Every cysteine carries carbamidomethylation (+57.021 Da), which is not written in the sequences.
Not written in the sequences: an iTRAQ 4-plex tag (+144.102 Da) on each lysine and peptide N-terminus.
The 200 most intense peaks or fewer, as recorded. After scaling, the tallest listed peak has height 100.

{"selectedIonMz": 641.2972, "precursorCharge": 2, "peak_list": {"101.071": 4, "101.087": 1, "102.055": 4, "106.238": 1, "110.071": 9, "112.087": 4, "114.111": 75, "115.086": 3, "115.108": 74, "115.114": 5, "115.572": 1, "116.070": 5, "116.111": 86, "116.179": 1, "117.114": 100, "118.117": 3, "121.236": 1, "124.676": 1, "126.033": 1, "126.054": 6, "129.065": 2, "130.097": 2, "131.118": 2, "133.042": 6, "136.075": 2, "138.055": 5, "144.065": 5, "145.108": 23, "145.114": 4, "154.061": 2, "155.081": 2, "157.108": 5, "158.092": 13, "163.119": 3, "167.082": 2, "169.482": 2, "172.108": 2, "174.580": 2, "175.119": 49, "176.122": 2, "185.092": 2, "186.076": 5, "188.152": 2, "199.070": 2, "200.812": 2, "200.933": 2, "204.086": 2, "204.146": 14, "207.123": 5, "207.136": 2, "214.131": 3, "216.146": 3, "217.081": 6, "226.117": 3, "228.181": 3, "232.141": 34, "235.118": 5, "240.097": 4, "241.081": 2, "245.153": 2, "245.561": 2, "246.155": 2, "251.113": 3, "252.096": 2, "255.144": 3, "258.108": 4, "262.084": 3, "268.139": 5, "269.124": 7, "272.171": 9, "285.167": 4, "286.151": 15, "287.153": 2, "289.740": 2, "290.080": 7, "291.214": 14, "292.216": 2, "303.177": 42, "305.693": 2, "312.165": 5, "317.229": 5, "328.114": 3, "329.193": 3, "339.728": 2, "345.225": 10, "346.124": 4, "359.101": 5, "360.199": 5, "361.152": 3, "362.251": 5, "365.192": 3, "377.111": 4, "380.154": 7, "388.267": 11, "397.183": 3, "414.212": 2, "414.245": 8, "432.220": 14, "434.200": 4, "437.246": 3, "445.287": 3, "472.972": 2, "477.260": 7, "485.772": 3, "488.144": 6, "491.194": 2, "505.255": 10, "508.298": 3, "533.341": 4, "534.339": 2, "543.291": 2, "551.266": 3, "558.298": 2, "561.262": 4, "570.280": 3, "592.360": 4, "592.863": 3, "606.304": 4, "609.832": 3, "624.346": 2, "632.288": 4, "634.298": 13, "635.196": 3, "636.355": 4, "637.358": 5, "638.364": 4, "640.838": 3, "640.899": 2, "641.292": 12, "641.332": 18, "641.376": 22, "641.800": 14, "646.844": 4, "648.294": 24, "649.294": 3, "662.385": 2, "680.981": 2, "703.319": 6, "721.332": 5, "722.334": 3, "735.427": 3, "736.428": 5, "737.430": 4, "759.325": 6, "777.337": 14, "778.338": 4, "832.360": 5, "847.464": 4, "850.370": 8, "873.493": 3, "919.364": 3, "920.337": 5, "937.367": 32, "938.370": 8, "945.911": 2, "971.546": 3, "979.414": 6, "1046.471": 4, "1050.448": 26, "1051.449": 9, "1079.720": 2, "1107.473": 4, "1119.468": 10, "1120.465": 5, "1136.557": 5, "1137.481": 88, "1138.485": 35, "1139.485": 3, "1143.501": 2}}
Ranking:
- SLCESEEQR, 99%
PTMs: only the fixed ones
Theoretical neutral mass: 1280.5789 Da
Bond coverage: 8 of 8
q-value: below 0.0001
Source protein: B box and SPRY domain-containing protein (Bspry, Q80YW5)
Location: 167-175
Observed mass: 1280.580 Da
Order taken from the database: none
Annotated peaks: 101.071 = imm(Q), 102.055 = imm(E), 112.087 = imm(R-17), 114.111 = reporter ion, 115.108 = reporter ion, 115.114 = reporter ion, 116.111 = reporter ion, 117.114 = reporter ion, 118.117 = reporter ion iso1, 133.042 = imm(C(cam)), 145.108 = tag ion, 157.108 = y1-18, 158.092 = y1-17, 175.119 = y1, 176.122 = y1 iso1, 199.070 = ES-18 internal, 204.146 = a1, 217.081 = ES internal, 232.141 = b1, 240.097 = EQ-18 internal, 258.108 = EQ internal, 262.084 = CE-28 internal, 285.167 = y2-18, 286.151 = y2-17, 287.153 = y2-17 iso1, 290.080 = CE internal, 303.177 = y2, 317.229 = a2, 328.114 = ESE-18 internal, 345.225 = b2, 346.124 = ESE internal, 359.101 = CES-18 internal, 377.111 = CES internal, 414.212 = y3-18, 432.220 = y3, 477.260 = a3, 505.255 = b3, 561.262 = y4, 606.304 = a4, 632.288 = prec-18^2, 634.298 = b4, 641.292 = prec^2, 648.294 = y5, 649.294 = y5 iso1, 703.319 = b5-18, 721.332 = b5, 722.334 = b5 iso1, 759.325 = y6-18, 777.337 = y6, 778.338 = y6 iso1, 832.360 = b6-18, 850.370 = b6, 919.364 = y7-18, 920.337 = y7-17, 937.367 = y7, 938.370 = y7 iso1, 979.414 = b7, 1050.448 = y8, 1051.449 = y8 iso1, 1107.473 = b8

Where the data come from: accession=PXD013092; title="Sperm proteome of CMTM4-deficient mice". Sampled organism(s): Mus musculus. Conditions of this sample: material: sperm; itraq mix: Cmtm4 knockout and wild type. The digesting enzyme was trypsin. Acquired on Q Exactive.